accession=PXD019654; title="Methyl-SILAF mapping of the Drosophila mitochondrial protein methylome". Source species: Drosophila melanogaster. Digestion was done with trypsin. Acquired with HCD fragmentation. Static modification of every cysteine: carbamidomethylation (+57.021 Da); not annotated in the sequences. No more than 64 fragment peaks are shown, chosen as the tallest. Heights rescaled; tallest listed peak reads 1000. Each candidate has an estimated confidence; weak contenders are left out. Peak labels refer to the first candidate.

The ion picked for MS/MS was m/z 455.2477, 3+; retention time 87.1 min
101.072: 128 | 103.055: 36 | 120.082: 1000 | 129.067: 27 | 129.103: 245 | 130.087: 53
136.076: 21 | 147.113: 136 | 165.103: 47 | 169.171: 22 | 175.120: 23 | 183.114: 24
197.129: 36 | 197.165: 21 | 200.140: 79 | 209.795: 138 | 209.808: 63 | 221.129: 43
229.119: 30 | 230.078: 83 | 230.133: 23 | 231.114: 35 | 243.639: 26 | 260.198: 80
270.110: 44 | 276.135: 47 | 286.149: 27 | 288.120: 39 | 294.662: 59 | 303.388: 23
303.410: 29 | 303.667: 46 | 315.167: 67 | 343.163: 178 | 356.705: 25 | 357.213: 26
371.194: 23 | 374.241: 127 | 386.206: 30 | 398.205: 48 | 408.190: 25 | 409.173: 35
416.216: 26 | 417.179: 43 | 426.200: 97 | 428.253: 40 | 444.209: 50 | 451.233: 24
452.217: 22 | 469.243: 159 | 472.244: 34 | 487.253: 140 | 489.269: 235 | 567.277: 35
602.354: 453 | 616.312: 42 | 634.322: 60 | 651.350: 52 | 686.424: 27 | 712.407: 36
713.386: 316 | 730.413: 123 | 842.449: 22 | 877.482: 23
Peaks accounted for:
147.113 → y1 +K
260.198 → y2 +L
374.241 → y3 +N
489.269 → y4 +D
602.354 → y5 +L
730.413 → y6 +Q
877.482 → y7 +F
200.140 → b2 +AK
315.167 → b3 +D
386.206 → b4 +A
487.253 → b5 +T
634.322 → b6 +F
129.103 → y1-H2O
130.087 → y1-NH3
357.213 → y3-NH3
472.244 → y4-NH3
712.407 → y6-H2O
713.386 → y6-NH3
356.705 → y6-H2O^2
183.114 → b2-NH3
469.243 → b5-H2O
616.312 → b6-H2O
229.119 → internal LD
230.078 → internal DN
270.110 → internal DAT-H2O
276.135 → internal FQ
288.120 → internal DAT
343.163 → internal LDN
416.216 → internal KDAT
101.072 → Imm-Q
120.082 → Imm-F
ID: AKDATFQLDNLK
How sure: confident
Other candidates: none in contention
Modifications: none
Chemical formula: C60H98N16O20
Monoisotopic mass: 1362.7143 Da
Precursor error: +5.1 ppm
Explained intensity: 76%
Cleavages seen: 10 of 11
Neutral mass: 1362.721 Da
Residues whose order the peaks leave open: A1-K2